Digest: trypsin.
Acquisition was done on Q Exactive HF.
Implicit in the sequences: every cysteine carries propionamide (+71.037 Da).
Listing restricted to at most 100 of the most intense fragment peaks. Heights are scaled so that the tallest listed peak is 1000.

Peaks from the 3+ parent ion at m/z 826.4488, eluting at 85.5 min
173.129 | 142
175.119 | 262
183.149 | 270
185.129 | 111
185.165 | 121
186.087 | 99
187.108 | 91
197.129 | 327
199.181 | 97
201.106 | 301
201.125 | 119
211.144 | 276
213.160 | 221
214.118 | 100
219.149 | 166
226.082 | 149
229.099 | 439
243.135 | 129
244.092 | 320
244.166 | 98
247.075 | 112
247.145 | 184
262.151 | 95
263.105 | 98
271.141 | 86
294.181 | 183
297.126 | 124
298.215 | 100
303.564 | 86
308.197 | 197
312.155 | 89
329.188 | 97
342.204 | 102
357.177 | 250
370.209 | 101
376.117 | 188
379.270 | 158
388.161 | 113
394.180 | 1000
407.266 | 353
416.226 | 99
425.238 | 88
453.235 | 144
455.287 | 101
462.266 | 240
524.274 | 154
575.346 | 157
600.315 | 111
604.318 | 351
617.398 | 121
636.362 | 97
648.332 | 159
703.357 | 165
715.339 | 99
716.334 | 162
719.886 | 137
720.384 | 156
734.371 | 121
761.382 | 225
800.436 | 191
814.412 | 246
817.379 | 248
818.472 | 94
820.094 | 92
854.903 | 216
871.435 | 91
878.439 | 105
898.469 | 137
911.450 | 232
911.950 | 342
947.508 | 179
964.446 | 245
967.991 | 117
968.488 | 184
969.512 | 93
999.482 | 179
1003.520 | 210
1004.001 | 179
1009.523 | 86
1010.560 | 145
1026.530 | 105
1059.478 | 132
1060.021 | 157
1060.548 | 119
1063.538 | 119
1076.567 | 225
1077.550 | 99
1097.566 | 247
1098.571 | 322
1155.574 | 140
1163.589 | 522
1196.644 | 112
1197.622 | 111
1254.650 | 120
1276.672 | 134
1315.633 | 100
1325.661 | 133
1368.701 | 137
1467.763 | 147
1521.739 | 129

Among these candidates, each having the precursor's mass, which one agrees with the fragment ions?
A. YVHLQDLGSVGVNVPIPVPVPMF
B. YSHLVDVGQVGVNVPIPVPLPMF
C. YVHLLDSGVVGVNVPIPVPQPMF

YSHLVDVGQVGVNVPIPVPLPMF, candidate B.

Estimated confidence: 99%
Peak identities:
297.126 → y2
394.180 → y3
604.318 → y5
800.436 → y7
1010.560 → y9
388.161 → b3
600.315 → b5
715.339 → b6
814.412 → b7
871.435 → b8
999.482 → b9
1098.571 → b10
1155.574 → b11
1254.650 → b12
1368.701 → b13
1467.763 → b14
734.371 → b14(2+)
271.141 → internal GVN
294.181 → internal PVP
308.197 → internal PIP
370.209 → internal VGVN
407.266 → internal VPIP